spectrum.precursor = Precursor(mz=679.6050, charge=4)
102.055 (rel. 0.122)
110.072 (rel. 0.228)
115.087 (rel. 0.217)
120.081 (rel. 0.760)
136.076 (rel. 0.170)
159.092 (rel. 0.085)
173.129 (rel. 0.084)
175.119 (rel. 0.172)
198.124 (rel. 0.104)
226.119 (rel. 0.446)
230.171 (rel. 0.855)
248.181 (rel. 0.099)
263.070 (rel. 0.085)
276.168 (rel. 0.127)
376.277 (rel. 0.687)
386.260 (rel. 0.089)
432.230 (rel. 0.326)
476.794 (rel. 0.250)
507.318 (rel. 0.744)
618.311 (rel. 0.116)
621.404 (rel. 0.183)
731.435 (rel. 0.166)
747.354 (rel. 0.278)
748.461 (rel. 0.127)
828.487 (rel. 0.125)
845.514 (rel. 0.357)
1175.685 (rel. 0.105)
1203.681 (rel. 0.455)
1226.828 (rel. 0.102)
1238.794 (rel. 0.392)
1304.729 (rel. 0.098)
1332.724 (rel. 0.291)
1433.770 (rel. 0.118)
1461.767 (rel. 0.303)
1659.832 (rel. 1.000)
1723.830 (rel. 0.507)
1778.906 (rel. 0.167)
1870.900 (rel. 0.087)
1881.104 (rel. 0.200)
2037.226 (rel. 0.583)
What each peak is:
m/z 376.277: y1
m/z 507.318: y2
m/z 748.461: y4
m/z 845.514: y5
m/z 432.230: b2
m/z 618.311: b3
m/z 747.354: b4
m/z 1203.681: b6
m/z 1332.724: b7
m/z 1461.767: b8
m/z 1723.830: b10
m/z 1870.900: b11
m/z 731.435: y4-NH3
m/z 828.487: y5-NH3
m/z 1659.832: b10-CH4SO
m/z 1175.685: a6
m/z 1304.729: a7
m/z 1433.770: a8
m/z 198.124: internal PQ-CO
m/z 226.119: internal PQ
m/z 263.070: internal M[Oxidation]D
m/z 102.055: Imm-E
m/z 120.081: Imm-F
m/z 159.092: Imm-W
m/z 230.171: intact tag
Match: [TMT6plex]-SDWEVK[TMT6plex]EEM[Oxidation]DFPQLMK[TMT6plex]
Confidence in the match: confident, 99%
Other contenders: none close
Bonds covered: 11 of 15; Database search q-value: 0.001; Protein match: Eukaryotic translation initiation factor 3 subunit D (EIF3D, O15371); Residues: 166-181; Organism: Homo sapiens; Measured neutral mass: 2714.391 Da; Residues whose order the peaks leave open: S1-D2, V5-K6, M9-D10, Q13-L14

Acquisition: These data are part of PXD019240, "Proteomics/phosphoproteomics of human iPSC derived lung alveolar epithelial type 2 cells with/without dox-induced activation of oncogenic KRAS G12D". The sample comes from Homo sapiens. The proteins underwent trypsin digestion. What were the spectra measured on? Q Exactive HF-X. Note that fragments of known charge are reported as if singly charged.